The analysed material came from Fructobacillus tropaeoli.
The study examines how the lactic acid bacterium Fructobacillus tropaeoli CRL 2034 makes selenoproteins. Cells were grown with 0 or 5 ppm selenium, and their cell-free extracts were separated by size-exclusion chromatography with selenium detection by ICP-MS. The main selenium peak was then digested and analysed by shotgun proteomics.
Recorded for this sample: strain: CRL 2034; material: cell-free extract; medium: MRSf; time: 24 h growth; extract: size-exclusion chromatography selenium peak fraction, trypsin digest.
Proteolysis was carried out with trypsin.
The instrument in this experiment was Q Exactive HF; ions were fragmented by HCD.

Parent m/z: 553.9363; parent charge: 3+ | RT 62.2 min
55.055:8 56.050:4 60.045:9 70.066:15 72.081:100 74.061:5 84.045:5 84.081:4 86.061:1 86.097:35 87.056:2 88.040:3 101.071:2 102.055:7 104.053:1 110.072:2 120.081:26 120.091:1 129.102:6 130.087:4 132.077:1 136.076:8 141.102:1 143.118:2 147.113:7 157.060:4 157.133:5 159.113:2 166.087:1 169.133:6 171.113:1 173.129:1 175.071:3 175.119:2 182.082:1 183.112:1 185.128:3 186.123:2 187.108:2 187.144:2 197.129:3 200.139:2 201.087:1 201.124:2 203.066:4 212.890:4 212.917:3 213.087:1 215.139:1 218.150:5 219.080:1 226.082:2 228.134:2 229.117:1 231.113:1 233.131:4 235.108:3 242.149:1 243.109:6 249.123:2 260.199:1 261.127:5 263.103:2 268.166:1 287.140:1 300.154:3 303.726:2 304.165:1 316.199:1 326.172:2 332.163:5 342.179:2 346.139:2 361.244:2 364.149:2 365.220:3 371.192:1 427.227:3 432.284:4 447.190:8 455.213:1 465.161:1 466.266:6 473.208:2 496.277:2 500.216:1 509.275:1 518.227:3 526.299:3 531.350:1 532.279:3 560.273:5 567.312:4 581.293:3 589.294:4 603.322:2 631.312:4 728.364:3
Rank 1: M[+15.9949]LADLAVSDFDTFAK (confidence 99%)
Modifications: oxidation on M1; Monoisotopic mass: 1658.7862 Da; Error: +0.5 ppm; Cleavages seen: 11 of 14; From protein: Large ribosomal subunit protein bL20 (rplT, A0A3F3H048); Protein positions: 93-107; Taxon: Fructobacillus tropaeoli; Precursor neutral mass: 1658.787 Da; Residues the ladder does not order: M1-L2, V7-D9
Peak labels: 60.05 -> immonium S | 72.08 -> immonium V | 74.06 -> y1^2+ | 84.08 -> immonium K-17 | 86.10 -> immonium L/I | 88.04 -> immonium D | 104.05 -> immonium M | 120.08 -> immonium F | 129.10 -> y1-18 | 130.09 -> y1-17 | 143.12 -> int(AV-28) | 147.11 -> y1 | 157.13 -> int(LA-28) | 159.11 -> int(VS-28) | 171.11 -> int(AV) | 175.07 -> int(SD-28) | 183.11 -> y3^2+ | 185.13 -> int(LA) | 187.11 -> int(VS) | 197.13 -> b2-64 | 200.14 -> y2-18 | 201.12 -> y2-17 | 203.07 -> int(SD) | 218.15 -> y2 | 229.12 -> int(DL) | 231.11 -> int(TF-18) | 233.13 -> a2 | 235.11 -> int(DF-28) | 249.12 -> int(TF) | 261.13 -> b2 | 263.10 -> int(DF) | 268.17 -> b3-64 | 300.15 -> int(LAD) | 304.17 -> a3 | 332.16 -> b3 | 346.14 -> int(FDT-18) | 364.15 -> int(FDT) | 365.22 -> y3 | 371.19 -> int(ADLA) | 447.19 -> b4 | 465.16 -> int(SDFD) | 466.27 -> y4 | 496.28 -> b5-64 | 532.28 -> a5 | 560.27 -> b5 | 567.31 -> b6-64 | 581.29 -> y5 | 631.31 -> b6 | 728.36 -> y6